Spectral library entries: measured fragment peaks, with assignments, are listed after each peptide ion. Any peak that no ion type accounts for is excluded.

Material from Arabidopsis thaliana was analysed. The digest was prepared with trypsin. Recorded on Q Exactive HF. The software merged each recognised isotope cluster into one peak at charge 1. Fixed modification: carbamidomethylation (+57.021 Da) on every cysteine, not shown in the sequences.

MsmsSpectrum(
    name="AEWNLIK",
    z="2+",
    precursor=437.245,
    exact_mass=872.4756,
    mz=np.array([84.045, 84.081, 86.097, 87.056, 102.055, 129.102, 130.086, 147.113, 159.091, 173.092, 183.075, 199.180, 200.139, 201.087, 227.175, 228.133, 242.186, 244.165, 260.196, 301.128, 328.691, 341.217, 373.278, 414.212, 487.319, 673.402, 802.443]),
    intensity=np.array([7, 7, 100, 6, 28, 15, 12, 27, 21, 90, 2, 12, 4, 49, 2, 7, 2, 4, 13, 15, 7, 2, 5, 17, 13, 40, 2]),
    assignment=["immonium E-H2O", "immonium K-NH3", "immonium L/I", "immonium N", "immonium E", "y1-H2O", "y1-NH3", "y1", "immonium W", "a2", "b2-H2O", "internal LI-CO", "internal NL-CO", "b2", "internal LI", "internal NL", "y2-H2O", "y4++", "y2", "internal WN", "y5-NH3++", "internal NLI", "y3", "internal WNL", "y4", "y5", "y6"]
)
ID confidence: near certain, 99%

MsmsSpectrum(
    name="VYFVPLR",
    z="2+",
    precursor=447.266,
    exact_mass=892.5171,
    mz=np.array([70.066, 72.081, 86.097, 120.081, 136.076, 158.092, 175.119, 183.150, 197.128, 211.144, 219.149, 235.144, 247.145, 263.139, 283.144, 311.137, 368.229, 385.255, 410.208, 484.323, 631.392, 794.458]),
    intensity=np.array([6, 46, 24, 17, 79, 1, 16, 3, 1, 2, 5, 93, 3, 42, 5, 5, 12, 38, 6, 28, 100, 14]),
    assignment=["immonium P", "immonium V", "immonium L/I", "immonium F", "immonium Y", "y1-NH3", "y1", "internal PL-CO", "internal VP", "internal PL", "internal FV-CO", "a2", "internal FV", "b2", "internal YF-CO", "internal YF", "y3-NH3", "y3", "b3", "y4", "y5", "y6"]
)
ID confidence: near certain, 99%